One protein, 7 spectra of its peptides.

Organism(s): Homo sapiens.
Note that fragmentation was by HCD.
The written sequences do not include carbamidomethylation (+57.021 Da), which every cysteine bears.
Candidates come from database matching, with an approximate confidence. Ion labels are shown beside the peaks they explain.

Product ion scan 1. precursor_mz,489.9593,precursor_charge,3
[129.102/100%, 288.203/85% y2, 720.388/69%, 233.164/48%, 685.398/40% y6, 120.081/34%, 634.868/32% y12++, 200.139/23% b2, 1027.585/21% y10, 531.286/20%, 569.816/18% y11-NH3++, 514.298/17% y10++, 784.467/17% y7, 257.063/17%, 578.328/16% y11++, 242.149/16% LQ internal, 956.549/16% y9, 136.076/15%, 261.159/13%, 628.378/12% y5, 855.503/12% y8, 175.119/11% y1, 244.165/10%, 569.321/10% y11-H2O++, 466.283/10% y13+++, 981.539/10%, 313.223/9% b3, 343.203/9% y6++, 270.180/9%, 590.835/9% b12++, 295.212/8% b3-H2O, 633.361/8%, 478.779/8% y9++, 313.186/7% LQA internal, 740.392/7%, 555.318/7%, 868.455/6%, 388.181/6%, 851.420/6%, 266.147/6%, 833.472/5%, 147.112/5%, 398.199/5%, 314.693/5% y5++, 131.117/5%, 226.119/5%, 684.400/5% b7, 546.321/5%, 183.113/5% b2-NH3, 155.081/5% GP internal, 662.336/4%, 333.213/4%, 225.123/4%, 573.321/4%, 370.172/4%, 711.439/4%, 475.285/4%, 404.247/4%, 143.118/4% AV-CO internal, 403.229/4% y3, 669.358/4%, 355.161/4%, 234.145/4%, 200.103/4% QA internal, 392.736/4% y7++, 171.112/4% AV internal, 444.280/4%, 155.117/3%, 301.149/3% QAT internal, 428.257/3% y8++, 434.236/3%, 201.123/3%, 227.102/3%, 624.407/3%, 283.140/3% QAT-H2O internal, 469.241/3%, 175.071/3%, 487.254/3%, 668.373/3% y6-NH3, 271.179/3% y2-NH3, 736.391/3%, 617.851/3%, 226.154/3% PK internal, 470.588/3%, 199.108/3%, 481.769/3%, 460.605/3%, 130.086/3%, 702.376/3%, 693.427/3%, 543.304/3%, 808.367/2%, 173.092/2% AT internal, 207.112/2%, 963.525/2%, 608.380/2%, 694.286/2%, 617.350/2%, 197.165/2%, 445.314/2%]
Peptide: AKLQATAVGPKDLR
Match confidence: very strong, 99%

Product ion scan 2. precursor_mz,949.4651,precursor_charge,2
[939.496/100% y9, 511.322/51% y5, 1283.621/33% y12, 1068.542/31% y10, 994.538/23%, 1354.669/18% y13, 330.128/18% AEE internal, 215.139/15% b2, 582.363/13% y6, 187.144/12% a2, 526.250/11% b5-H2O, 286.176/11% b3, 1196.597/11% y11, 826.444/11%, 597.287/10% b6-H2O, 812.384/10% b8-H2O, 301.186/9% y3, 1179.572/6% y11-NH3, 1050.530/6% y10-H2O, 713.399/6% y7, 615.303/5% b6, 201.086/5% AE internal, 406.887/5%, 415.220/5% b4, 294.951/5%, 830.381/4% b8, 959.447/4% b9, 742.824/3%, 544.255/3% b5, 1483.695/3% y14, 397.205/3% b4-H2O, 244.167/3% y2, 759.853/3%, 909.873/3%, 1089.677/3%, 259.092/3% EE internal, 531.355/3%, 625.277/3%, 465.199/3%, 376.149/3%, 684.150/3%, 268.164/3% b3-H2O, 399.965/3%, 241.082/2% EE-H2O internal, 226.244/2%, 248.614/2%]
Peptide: TLAEEASQEPEMAPLGPK
Match confidence: very strong, 99%

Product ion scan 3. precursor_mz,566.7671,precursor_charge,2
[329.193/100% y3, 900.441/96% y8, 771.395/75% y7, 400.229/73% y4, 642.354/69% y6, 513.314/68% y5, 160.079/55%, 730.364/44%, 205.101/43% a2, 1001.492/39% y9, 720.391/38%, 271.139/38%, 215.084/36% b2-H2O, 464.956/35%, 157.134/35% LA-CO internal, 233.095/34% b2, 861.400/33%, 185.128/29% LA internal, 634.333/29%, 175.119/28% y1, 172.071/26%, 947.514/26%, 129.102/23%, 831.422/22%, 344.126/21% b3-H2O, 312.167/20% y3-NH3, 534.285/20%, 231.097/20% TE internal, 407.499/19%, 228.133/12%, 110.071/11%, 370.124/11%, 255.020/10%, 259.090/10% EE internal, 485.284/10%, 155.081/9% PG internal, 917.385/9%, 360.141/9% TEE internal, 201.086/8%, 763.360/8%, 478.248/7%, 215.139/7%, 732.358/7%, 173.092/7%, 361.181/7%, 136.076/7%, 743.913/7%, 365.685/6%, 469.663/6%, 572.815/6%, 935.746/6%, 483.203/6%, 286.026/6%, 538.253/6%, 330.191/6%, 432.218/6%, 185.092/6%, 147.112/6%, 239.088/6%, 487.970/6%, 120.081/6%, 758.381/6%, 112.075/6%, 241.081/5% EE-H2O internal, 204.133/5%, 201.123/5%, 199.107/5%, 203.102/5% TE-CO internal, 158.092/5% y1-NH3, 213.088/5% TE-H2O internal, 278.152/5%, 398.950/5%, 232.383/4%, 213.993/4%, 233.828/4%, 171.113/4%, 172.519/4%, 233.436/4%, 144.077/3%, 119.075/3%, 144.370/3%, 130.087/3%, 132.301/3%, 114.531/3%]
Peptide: MTEEELAPGR
Match confidence: very strong, 99%

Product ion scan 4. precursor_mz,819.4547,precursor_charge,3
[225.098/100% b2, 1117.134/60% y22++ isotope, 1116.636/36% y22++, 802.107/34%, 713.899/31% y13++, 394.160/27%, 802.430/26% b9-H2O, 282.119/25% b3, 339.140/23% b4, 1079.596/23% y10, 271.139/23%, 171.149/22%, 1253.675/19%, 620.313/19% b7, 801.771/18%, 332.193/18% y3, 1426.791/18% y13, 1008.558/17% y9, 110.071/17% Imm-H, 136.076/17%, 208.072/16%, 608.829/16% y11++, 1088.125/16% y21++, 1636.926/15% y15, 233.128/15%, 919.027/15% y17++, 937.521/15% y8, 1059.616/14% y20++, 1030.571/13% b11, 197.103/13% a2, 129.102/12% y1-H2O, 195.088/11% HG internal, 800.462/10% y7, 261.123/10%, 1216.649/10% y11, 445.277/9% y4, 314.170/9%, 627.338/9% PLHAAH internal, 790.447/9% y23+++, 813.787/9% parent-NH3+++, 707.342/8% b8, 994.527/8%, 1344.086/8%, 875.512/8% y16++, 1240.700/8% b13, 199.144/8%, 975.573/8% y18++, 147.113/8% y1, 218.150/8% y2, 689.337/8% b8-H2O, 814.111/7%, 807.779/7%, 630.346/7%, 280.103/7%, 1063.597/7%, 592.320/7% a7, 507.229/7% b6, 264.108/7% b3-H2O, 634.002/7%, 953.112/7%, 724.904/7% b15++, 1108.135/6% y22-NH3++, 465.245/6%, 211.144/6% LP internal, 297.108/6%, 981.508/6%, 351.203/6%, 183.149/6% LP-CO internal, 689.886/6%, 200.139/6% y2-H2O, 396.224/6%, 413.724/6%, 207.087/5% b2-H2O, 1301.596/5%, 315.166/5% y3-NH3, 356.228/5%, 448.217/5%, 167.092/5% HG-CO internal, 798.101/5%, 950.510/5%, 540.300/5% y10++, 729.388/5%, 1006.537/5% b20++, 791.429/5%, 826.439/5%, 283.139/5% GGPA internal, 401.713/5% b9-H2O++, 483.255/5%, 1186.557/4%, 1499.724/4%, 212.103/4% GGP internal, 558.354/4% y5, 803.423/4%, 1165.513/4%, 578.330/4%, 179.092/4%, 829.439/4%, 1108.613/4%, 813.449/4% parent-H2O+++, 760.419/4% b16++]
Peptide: SHGGPALSLPLPLHAAHNQLLNAK
Match confidence: very strong, 99%

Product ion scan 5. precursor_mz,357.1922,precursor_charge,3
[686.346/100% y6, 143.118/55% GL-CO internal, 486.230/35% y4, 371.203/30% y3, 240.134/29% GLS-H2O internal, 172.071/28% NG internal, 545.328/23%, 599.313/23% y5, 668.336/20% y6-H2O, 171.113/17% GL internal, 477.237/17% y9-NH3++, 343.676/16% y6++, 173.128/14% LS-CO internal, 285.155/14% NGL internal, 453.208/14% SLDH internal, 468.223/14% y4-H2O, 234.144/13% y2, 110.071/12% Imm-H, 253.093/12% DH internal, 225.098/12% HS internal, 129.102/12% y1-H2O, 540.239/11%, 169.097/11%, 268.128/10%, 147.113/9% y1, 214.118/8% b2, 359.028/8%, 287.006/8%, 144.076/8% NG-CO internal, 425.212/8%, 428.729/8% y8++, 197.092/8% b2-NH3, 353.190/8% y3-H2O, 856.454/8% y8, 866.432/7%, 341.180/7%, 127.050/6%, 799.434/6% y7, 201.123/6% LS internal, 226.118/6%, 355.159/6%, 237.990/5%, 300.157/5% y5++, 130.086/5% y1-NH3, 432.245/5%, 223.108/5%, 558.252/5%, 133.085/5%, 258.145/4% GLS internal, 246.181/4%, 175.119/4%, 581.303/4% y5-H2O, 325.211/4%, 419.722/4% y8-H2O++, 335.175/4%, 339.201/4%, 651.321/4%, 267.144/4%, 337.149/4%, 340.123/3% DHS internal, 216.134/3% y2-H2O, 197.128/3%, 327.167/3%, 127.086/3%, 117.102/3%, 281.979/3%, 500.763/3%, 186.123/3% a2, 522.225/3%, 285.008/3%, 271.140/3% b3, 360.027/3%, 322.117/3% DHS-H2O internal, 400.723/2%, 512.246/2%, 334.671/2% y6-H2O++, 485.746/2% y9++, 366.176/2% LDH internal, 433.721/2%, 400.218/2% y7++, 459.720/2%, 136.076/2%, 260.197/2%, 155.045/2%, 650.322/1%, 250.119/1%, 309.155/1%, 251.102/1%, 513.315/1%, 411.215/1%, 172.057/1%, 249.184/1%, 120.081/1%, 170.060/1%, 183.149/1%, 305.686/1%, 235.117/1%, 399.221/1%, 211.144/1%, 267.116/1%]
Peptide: VNGLSLDHSK
Match confidence: very strong, 99%

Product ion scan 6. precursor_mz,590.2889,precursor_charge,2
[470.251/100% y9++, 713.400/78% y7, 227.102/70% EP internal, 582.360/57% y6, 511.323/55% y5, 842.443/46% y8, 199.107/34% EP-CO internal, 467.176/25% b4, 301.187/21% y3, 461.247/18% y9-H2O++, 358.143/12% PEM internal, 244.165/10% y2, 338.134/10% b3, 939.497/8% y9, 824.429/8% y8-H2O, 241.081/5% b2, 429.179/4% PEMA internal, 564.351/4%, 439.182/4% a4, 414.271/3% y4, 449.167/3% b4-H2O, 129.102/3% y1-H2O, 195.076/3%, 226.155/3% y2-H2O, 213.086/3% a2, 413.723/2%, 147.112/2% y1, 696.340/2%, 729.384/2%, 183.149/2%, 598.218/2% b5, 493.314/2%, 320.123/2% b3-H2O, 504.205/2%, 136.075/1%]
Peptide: [Gln->pyro-Glu]-QEPEMAPLGPK
Match confidence: very strong, 99%

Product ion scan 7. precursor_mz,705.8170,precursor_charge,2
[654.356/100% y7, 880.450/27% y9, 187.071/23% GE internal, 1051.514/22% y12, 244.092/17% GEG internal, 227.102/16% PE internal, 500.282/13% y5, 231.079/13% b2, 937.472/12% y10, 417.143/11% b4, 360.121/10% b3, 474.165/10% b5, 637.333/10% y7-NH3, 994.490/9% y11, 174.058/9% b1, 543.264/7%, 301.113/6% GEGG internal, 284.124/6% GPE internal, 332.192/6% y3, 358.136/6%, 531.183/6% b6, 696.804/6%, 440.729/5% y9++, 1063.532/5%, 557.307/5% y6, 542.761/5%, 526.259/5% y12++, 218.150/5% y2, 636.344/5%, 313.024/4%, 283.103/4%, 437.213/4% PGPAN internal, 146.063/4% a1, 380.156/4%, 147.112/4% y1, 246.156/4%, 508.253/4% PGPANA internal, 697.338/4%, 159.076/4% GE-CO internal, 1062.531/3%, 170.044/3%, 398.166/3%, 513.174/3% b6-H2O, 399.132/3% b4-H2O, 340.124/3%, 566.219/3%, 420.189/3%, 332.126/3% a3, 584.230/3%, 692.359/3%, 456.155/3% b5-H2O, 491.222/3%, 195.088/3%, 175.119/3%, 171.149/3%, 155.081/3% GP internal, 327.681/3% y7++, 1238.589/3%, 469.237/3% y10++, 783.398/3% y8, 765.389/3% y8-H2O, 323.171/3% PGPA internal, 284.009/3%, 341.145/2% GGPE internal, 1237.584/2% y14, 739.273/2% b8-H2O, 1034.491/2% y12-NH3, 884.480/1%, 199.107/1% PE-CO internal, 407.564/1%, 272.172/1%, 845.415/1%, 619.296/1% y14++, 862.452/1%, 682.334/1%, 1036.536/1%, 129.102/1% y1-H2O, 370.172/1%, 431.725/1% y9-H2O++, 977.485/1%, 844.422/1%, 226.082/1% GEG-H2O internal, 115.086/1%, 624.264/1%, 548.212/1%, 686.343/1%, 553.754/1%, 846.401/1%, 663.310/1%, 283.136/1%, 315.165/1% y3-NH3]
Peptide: [Acetyl]-MGEGGGPEPGPANAK
Match confidence: very strong, 99%

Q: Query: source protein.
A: Amyloid beta precursor protein binding family B member 1 (APBB1, O00213).

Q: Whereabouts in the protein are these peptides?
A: SHGGPALSLPLPLHAAHNQLLNAK (16-39), AKLQATAVGPKDLR (38-51), MGEGGGPEPGPANAK (54-68), TLAEEASQEPEMAPLGPK (94-111), QEPEMAPLGPK (101-111), MTEEELAPGR (380-389), VNGLSLDHSK (513-522).

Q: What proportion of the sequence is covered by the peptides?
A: 89 of its 710 residues (13%).